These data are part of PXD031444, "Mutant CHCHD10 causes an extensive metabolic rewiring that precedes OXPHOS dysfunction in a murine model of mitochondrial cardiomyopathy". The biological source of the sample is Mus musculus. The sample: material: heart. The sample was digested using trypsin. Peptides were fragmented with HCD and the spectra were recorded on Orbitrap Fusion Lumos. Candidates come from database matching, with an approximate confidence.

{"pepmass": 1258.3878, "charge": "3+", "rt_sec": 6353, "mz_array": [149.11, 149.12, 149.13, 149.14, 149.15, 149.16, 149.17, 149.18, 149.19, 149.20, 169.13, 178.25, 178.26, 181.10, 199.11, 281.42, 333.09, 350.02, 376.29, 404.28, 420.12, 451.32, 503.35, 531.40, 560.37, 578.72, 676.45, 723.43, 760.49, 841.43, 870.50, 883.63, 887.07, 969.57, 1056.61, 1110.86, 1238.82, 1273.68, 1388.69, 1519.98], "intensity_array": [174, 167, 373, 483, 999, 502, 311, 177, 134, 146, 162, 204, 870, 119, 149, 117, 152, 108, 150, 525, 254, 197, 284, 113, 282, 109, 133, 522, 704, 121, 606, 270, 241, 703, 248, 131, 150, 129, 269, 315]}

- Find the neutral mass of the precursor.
  Take the m/z, subtract 1.00728, multiply what remains by 3, and you get 3772.142 Da.

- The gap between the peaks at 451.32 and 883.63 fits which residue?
  It works out to 432.31, which fits lysine (K) with a TMTpro tag (residue mass 432.30).

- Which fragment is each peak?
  [(451.32, "y1"), (883.63, "y2"), (1238.82, "y6"), (676.45, "y7++"), (1519.98, "y9"), (760.49, "y9++"), (887.07, "y12++"), (404.28, "b1"), (503.35, "b2"), (560.37, "b3"), (723.43, "b4"), (870.50, "b5"), (969.57, "b6"), (1056.61, "b7"), (1273.68, "b9"), (1388.69, "b10"), (376.29, "a1"), (181.10, "int(PT-H2O)"), (199.11, "int(PT)"), (333.09, "int(GC(cam)D)"), (420.12, "int(SGC(cam)D)")]

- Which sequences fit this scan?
  (tmtpro)-VVGYFVSGC(cam)DPTIMGIGPVPAINGALK(tmtpro)K(tmtpro)
Reliability: 99%

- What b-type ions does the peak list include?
  b1, b2, b3, b4, b5, b6, b7, b9 and b10.